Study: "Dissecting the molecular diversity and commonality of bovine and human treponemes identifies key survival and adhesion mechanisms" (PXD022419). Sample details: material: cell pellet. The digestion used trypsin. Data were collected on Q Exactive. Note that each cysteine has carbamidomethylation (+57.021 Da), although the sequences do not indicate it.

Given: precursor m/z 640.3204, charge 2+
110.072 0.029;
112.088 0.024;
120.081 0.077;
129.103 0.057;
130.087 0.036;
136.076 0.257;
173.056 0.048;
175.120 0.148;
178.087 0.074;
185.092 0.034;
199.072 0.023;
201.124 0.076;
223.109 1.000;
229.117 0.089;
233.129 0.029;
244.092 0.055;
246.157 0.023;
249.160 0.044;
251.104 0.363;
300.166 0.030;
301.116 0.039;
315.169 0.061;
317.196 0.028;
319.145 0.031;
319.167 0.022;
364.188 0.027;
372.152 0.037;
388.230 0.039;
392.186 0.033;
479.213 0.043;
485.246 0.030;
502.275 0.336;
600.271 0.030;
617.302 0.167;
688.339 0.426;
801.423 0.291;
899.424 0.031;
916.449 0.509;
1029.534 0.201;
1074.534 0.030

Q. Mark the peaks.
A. 175.120 y1 +R, 246.157 y2 +A, 317.196 y3 +A, 388.230 y4 +A, 502.275 y5 +N, 617.302 y6 +D, 688.339 y7 +A, 801.423 y8 +I, 916.449 y9 +D, 1029.534 y10 +I, 251.104 b2 +SY, 364.188 b3 +I, 479.213 b4 +D, 300.166 y3-NH3, 485.246 y5-NH3, 600.271 y6-NH3, 899.424 y9-NH3, 223.109 a2, 201.124 int(ID-CO), 229.117 int(ID), 301.116 int(ADN), 372.152 int(ADNA), 392.186 int(YID), 112.088 imm. R-NH3, 136.076 imm. Y

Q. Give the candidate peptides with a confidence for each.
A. SYIDIADNAAAR, confident, 99%

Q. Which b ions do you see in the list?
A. b2, b3 and b4.